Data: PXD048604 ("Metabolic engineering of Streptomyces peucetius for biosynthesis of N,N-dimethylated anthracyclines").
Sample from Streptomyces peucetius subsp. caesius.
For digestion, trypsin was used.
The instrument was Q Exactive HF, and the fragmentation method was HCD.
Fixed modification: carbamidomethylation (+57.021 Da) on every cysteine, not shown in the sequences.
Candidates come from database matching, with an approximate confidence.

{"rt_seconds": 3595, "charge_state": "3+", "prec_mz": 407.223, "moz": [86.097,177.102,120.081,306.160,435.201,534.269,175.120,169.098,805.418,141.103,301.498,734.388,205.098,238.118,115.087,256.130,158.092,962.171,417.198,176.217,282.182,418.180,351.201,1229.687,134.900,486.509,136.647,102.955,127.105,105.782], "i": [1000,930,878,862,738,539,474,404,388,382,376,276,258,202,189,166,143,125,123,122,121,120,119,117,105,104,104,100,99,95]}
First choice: GFLPASLVEMR 99%
Elemental formula: C55H90N14O15S
Theoretical neutral mass: 1218.6431 Da
Cleavages seen: 8 of 10
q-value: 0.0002
Taxon: Streptomyces peucetius
Measured neutral mass: 1218.647 Da
Stretches of unproven order: G1-F2, S6-L7
Fragment matches: immonium L/I 86.097; immonium F 120.081; internal PA-CO 141.103; y1-NH3 158.092; internal PA 169.098; y1 175.120; a2 177.102; b2 205.098; internal PAS-H2O 238.118; internal PAS 256.130; internal LPA 282.182; y8^3 301.498; y2 306.160; y3-NH3 418.180; y3 435.201; y4 534.269; y6 734.388; y7 805.418